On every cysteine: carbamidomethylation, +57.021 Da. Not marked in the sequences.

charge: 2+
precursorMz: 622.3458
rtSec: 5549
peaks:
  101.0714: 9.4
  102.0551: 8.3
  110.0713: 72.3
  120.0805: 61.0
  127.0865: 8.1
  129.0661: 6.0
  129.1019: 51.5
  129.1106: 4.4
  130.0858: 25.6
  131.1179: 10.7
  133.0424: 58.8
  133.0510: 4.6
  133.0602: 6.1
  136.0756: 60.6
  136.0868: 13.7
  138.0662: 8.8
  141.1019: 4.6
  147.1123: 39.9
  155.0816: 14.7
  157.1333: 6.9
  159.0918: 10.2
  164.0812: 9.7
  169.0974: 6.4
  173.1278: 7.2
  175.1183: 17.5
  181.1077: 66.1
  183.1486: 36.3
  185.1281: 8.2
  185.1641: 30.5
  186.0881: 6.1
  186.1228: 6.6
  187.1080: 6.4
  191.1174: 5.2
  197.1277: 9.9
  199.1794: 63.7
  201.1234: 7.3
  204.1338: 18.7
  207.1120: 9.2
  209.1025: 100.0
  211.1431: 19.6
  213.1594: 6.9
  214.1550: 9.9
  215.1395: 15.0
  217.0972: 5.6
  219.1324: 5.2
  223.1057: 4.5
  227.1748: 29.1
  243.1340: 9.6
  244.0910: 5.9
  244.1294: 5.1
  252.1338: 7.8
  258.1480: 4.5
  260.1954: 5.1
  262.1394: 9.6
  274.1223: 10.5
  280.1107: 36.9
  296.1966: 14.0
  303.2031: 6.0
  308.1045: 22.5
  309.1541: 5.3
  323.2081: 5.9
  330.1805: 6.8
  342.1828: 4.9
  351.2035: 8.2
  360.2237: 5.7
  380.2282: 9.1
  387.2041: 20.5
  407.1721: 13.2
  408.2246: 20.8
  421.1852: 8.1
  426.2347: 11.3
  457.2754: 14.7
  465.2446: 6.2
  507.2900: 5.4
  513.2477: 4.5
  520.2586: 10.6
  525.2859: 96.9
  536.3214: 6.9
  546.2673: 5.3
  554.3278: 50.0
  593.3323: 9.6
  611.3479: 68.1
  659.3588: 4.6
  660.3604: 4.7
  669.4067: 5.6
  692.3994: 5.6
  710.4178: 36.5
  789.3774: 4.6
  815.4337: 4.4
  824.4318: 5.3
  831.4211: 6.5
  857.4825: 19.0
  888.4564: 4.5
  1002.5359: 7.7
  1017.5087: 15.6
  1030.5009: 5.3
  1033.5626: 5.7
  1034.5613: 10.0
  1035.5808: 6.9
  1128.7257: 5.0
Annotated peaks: 147.11 = y1 +K, 204.13 = y2 +G, 303.20 = y3 +V, 360.22 = y4 +G, 457.28 = y5 +P, 554.33 = y6 +P, 611.35 = y7 +G, 710.42 = y8 +V, 857.48 = y9 +F, 1017.51 = y10 +C, 227.17 = b2 +IL, 387.20 = b3 +C, 129.10 = y1-H2O, 130.09 = y1-NH3, 186.12 = y2-H2O, 187.11 = y2-NH3, 199.18 = a2, 252.13 = internal-GPP, 309.15 = internal-GPPG, 351.20 = internal-VGPP, 407.17 = internal-CFV, 408.22 = internal-PPGVG, 520.26 = internal-LCFV, 120.08 = imm F, 133.04 = imm C(cam)
Interpretation: ILCFVGPPGVGK (0.99)
Modified residues: only the fixed ones
Calculated monoisotopic mass: 1242.6795 Da
Error: -1.9 ppm
Share of listed intensity explained: 39%
Bond coverage: 10 of 11
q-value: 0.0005
Protein match: Lon protease homolog, mitochondrial (PIM1, A0AAV5QSQ4)
Protein positions: 650-661
Precursor neutral mass: 1242.677 Da

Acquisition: Cleavage enzyme: trypsin. Mass spectrometer Q Exactive, fragmentation HCD.